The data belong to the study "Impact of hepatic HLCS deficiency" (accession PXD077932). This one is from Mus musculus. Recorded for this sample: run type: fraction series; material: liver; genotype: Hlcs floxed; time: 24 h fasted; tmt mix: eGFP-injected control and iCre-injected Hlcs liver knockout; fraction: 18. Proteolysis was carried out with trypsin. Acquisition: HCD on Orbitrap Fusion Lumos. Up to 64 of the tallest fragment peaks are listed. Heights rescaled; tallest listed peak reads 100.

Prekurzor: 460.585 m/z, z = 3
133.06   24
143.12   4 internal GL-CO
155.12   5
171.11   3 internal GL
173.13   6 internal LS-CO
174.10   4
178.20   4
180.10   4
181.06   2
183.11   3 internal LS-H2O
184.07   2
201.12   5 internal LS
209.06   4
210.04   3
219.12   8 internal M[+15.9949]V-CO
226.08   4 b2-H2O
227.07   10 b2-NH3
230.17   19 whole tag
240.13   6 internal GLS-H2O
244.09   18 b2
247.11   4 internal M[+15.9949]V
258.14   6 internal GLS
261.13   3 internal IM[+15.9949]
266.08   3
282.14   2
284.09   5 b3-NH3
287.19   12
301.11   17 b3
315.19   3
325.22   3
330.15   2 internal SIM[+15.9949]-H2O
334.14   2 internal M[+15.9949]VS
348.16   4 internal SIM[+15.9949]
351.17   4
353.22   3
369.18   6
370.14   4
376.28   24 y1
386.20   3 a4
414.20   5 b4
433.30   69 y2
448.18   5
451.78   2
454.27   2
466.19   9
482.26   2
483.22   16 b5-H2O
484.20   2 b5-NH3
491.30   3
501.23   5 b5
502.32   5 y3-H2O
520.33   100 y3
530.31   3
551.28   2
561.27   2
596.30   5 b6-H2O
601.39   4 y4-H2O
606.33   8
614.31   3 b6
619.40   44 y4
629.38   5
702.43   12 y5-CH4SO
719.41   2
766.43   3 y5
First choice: DQGLSIM[+15.9949]VSGK[+229.1629]
Assignment confidence: almost certain, 99%
Modifications: oxidation on M7 and a TMT 6/10/11-plex tag on K11
Elemental formula: C55[13C]4H103N14[15N]O20S
Calculated mass: 1378.7329 Da
Matched intensity: 76%
Source protein: Vigilin (Hdlbp, Q8VDJ3)
Residues: 122-132
Species: Mus musculus
Observed mass: 1378.733 Da